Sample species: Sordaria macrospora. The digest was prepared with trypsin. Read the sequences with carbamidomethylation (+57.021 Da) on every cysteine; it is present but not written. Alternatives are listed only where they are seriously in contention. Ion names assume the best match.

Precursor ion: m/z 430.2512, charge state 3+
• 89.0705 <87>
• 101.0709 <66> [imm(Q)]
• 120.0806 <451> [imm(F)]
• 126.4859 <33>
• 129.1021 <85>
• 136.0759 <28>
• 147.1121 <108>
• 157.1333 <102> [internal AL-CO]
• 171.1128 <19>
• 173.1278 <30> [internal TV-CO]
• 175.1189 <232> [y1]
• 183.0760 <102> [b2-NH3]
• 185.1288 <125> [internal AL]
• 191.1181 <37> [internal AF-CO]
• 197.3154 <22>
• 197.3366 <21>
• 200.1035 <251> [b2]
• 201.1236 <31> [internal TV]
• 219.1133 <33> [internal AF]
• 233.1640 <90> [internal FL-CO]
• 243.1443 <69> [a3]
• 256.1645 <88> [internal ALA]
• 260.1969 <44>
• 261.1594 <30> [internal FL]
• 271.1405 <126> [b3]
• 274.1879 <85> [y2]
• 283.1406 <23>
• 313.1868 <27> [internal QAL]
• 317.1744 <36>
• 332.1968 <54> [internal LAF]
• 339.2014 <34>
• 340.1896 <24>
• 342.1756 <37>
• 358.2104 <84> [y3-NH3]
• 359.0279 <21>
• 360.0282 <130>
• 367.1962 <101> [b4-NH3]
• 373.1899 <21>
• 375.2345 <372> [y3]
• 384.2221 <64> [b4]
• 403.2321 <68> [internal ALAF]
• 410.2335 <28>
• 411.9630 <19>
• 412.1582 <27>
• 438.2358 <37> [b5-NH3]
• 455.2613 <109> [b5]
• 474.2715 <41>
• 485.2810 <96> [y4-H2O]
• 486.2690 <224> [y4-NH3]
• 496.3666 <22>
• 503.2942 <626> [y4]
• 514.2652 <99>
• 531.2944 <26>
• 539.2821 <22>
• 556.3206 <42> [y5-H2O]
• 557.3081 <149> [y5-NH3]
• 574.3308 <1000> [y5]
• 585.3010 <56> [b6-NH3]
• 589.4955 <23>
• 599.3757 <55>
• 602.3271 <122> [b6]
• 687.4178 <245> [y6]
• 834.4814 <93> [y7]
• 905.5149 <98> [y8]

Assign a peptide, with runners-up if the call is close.
AQALAFLAQTVR
Confidence in the match: very strong
Also possible: n/a

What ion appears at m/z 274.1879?
m/z 274.1879 is due to y2, that is, the last 2 residues (VR), charge 1+.

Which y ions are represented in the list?
y1, y2, y3, y4, y5, y6, y7 and y8.